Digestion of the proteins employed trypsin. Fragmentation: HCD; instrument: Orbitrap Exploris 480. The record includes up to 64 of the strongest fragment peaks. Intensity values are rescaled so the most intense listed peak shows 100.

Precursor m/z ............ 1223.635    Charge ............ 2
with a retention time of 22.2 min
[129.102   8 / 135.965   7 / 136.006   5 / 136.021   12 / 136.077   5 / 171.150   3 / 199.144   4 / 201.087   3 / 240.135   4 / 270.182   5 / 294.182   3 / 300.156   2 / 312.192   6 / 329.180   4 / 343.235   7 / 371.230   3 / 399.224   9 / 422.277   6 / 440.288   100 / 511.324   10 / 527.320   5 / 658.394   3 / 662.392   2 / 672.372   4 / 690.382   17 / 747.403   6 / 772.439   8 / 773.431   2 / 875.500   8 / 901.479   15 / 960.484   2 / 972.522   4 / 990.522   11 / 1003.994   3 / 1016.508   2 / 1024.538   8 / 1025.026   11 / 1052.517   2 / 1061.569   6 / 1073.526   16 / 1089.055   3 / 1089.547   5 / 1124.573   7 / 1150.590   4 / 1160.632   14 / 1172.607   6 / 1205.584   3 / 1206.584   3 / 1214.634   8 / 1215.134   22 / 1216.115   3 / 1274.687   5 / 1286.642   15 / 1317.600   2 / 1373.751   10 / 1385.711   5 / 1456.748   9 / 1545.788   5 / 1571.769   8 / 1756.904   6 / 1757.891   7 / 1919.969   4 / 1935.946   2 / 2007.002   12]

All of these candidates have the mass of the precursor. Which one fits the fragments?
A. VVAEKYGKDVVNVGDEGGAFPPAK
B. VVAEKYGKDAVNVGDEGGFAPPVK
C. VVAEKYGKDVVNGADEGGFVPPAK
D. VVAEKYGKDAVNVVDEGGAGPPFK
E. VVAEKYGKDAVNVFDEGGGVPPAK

B (VVAEKYGKDAVNVGDEGGFAPPVK).

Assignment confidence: 99%
Interpreted peaks: 343.235 is y3, 440.288 is y4, 511.324 is y5, 658.394 is y6, 772.439 is y8, 901.479 is y9, 1016.508 is y10, 1073.526 is y11, 1172.607 is y12, 1286.642 is y13, 1385.711 is y14, 1456.748 is y15, 1571.769 is y16, 1756.904 is y18, 1919.969 is y19, 960.484 is y19^2, 1024.538 is y20^2, 1089.055 is y21^2, 1124.573 is y22^2, 199.144 is b2, 270.182 is b3, 399.224 is b4, 527.320 is b5, 690.382 is b6, 747.403 is b7, 875.500 is b8, 990.522 is b9, 1061.569 is b10, 1160.632 is b11, 1274.687 is b12, 1373.751 is b13, 1545.788 is b15, 1935.946 is b19, 2007.002 is b20, 1003.994 is b20^2, 1052.517 is b21^2, 1150.590 is b23^2, 129.102 is y1-H2O, 422.277 is y4-H2O, 672.372 is b6-H2O, 972.522 is b9-H2O, 171.150 is a2, 371.230 is a4, 662.392 is a6, 1214.634 is precursor-H2O^2, 1215.134 is precursor-NH3^2, 201.087 is int. AE, 294.182 is int. PPV, 300.156 is int. VAE, 329.180 is int. AEK, 136.077 is imm. Y, 1089.547 is y21^2 M+1